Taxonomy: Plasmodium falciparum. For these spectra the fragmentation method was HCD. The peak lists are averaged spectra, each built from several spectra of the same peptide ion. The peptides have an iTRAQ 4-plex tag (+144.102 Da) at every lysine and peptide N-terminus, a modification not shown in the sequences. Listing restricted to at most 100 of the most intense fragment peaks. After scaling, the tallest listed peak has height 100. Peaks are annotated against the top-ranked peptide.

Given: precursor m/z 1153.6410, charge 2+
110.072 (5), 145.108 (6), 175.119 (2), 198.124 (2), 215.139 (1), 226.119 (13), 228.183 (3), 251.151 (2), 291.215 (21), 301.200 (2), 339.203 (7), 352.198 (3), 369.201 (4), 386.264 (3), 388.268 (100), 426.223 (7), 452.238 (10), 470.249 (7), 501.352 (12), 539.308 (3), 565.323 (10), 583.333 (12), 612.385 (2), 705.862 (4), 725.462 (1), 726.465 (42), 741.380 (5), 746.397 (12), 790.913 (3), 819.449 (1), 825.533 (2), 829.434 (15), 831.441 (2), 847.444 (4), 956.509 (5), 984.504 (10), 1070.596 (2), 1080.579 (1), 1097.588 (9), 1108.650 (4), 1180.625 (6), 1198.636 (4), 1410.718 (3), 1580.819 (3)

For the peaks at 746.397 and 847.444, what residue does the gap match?
Gap 101.047: threonine (T), residue mass 101.048.

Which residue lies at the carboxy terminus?
It is lysine (K).

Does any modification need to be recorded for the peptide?
No, nothing to report.

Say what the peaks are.
y1	291.215
y2	388.268
y3	501.352
y5	726.465
y6	825.533
y9	1108.650
b2	369.201
b3	470.249
b4	583.333
b5	746.397
b6	847.444
b7	984.504
b8	1097.588
b9	1198.636
b11	1410.718
b11++	705.862
b12++	741.380
b13	1580.819
b13++	790.913
y4-NH3	612.385
b3-H2O	452.238
b4-H2O	565.323
b6-H2O	829.434
b9-H2O	1180.625
a6	819.449
a7	956.509
int PQ-CO	198.124
int TL	215.139
int PQ	226.119
int HI	251.151
int PQL	339.203
int HTL	352.198
H immonium	110.072
tag ion	145.108

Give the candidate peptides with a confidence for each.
{"SHTLYTHITPDAVPQLPK": "99%"}